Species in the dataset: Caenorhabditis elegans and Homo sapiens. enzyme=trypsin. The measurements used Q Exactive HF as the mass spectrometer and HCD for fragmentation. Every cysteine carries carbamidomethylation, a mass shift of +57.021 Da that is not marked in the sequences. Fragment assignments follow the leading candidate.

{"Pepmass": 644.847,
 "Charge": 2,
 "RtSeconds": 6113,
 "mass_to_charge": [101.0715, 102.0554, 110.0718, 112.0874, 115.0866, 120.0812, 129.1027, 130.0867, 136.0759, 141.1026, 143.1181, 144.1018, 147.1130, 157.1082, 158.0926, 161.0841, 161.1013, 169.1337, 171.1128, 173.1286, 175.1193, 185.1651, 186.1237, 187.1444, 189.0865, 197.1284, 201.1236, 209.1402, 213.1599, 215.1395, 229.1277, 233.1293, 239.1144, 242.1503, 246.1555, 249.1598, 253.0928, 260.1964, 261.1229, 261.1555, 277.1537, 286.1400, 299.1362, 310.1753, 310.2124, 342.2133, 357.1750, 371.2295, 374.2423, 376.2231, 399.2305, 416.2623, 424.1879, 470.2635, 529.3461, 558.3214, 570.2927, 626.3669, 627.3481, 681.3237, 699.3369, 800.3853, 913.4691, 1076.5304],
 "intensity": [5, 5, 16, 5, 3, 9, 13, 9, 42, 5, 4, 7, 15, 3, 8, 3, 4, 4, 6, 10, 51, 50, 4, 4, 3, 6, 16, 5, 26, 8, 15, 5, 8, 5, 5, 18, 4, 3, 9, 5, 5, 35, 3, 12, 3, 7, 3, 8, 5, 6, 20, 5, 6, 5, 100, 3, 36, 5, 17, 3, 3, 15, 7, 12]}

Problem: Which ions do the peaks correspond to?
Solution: 147.1130 -> y(1); 310.1753 -> y(2); 570.2927 -> y(4); 699.3369 -> y(5); 800.3853 -> y(6); 913.4691 -> y(7); 1076.5304 -> y(8); 213.1599 -> b(2); 376.2231 -> b(3); 129.1027 -> y(1)-18; 130.0867 -> y(1)-17; 681.3237 -> y(5)-18; 185.1651 -> a(2); 424.1879 -> int. PYY; 102.0554 -> Imm-E; 136.0759 -> Imm-Y

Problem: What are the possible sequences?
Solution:
1. LVYITEPYYK: very high

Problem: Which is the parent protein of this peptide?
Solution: Probable 5-hydroxyisourate hydrolase R09H10.3 (R09H10.3, Q21882, Caenorhabditis elegans), residues 85 to 94.

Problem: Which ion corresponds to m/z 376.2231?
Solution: m/z 376.2231 corresponds to b(3), i.e. the first 3 residues (LVY), charge 1+.

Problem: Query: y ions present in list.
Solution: y1, y2, y4, y5, y6, y7 and y8.

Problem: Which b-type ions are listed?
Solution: b2 and b3.